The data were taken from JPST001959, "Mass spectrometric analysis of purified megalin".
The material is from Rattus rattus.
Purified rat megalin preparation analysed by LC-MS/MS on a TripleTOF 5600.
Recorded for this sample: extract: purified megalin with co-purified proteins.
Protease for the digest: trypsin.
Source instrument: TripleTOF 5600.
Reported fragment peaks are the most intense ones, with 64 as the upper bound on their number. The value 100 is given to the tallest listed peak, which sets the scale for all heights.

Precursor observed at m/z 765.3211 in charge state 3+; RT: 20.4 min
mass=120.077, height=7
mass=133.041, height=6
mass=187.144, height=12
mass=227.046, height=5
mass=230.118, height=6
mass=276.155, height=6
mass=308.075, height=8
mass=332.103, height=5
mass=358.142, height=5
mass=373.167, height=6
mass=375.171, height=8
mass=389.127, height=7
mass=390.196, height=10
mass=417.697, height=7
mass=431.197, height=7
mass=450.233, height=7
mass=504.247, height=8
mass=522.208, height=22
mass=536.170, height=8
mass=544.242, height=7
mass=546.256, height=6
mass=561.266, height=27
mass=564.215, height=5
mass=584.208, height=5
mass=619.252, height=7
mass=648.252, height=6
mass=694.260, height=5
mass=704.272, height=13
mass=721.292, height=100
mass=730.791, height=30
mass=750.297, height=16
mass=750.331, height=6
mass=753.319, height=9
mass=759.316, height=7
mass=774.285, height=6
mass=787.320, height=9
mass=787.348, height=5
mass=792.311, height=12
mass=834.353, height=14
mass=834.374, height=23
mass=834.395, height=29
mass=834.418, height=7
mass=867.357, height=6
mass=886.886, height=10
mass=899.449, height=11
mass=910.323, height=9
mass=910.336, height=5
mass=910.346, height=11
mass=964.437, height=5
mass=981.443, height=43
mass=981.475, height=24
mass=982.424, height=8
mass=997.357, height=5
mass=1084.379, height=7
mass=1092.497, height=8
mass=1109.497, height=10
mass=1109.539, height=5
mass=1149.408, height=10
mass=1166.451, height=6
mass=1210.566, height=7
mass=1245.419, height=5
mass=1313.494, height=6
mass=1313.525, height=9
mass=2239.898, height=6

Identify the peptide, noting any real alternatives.
TLC(cam)M(ox)PMC(cam)SSTQFLC(cam)GNNEK
Confidence in the match: 0.98

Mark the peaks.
{"y6+": 721.292, "y8+": 981.443, "y5+": 561.266, "y7+": 834.374, "b4+": 522.208, "b6+": 750.297, "y6-NH3+": 704.272, "a2+": 187.144, "y3+": 390.196, "y15++": 886.886, "y9+": 1109.497, "b7+": 910.323, "b3+": 375.171, "int. C(cam)M(ox)": 308.075, "y4+": 504.247, "y9-NH3+": 1092.497, "int. PMC(cam)": 389.127, "y5-NH3+": 544.242, "parent-H2O+++": 759.316, "b5+": 619.252, "b9+": 1084.379, "y10+": 1210.566, "y7++": 417.697, "b11+": 1313.494, "immonium C(cam)": 133.041, "y9-H2O++": 546.256, "y2+": 276.155, "y3-NH3+": 373.167, "int. C(cam)GN": 332.103, "b8+": 997.357, "y8-NH3+": 964.437}

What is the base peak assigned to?
At m/z 721.292 the ion is y6+, which denotes the last 6 residues (CGNNEK), charge 1+.

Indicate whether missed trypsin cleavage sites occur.
No, none.

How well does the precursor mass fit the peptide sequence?
+4.7 ppm, based on a calculated m/z of 765.3175.